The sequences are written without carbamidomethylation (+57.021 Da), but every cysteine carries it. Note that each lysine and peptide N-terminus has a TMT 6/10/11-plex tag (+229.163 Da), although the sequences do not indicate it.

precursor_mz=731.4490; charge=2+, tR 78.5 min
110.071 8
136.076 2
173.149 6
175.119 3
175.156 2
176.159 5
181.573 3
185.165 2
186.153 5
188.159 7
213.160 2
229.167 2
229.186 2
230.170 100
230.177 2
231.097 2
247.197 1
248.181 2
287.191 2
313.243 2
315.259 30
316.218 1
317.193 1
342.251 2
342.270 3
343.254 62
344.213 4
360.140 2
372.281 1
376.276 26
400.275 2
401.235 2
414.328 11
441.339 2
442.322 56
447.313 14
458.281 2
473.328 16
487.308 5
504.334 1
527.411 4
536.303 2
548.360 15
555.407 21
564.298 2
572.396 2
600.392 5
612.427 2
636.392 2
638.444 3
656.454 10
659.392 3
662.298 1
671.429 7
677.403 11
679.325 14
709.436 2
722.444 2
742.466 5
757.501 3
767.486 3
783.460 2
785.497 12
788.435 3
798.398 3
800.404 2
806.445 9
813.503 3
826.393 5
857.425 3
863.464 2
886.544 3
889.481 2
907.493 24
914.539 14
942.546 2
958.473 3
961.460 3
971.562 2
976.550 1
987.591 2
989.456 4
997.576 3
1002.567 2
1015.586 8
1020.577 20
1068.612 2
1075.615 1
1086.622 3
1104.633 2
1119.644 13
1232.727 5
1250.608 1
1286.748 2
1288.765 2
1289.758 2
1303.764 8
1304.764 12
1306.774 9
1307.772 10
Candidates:
- LVITEETAK - almost certain
Modified residues: only the fixed ones
Monoisotopic mass: 1460.8856 Da
Precursor error: -1.5 ppm
Cleavages seen: 8 of 8
Source protein: Phenylalanine--tRNA ligase beta subunit (Farsb, Q9WUA2)
Measured neutral mass: 1460.883 Da
Residues the ladder does not order: none
Labelled peaks: intact tag at 230.17 | b1 at 343.25 | b2 at 442.32 | a1 at 315.26 | y1 at 376.28 | y6 at 907.49 | b3 at 555.41 | y7 at 1020.58 | y3 at 548.36 | y2 at 447.31 | b6 at 914.54 | y8 at 1119.64 | b5 at 785.50 | y4 at 677.40 | a2 at 414.33 | b4 at 656.45 | y5 at 806.45 | b7 at 1015.59 | a3 at 527.41 | a5 at 757.50 | b5-18 at 767.49 | a6 at 886.54 | b8 at 1086.62 | b4-18 at 638.44 | b7-18 at 997.58 | y5-18 at 788.44 | y4-18 at 659.39 | int. TE at 231.10 | parent-18^2 at 722.44 | b8-18 at 1068.61 | a7 at 987.59 | int. VI-28 at 185.17 | int. TEE at 360.14 | y6-18 at 889.48 | y7-18 at 1002.57 | int. VI at 213.16
Another precursor seems to contribute: NGYDFYPK, charge 2, m/z 731.39; its peaks: b2 at 401.24 | y2 at 473.33 | b3 at 564.30 | y3 at 636.39 | b4 at 679.33 | y4 at 783.46 | b5 at 826.39 | b6 at 989.46

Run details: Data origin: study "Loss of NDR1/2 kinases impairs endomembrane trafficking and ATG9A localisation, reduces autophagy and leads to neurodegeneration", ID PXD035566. The sample under study is from Mus musculus. The sample: strain: C57BL/6J background; material: hippocampus; time: postnatal day 20; extract: total proteome (phospho-enrichment flow-through), high-pH reversed-phase fraction; tmt mix: 5 control and 5 Ndr1/2 double knockout hippocampi; fraction: high-pH fraction 4. Digestion enzyme: trypsin. The fragmentation method was HCD, and the measurements were made on Orbitrap Eclipse.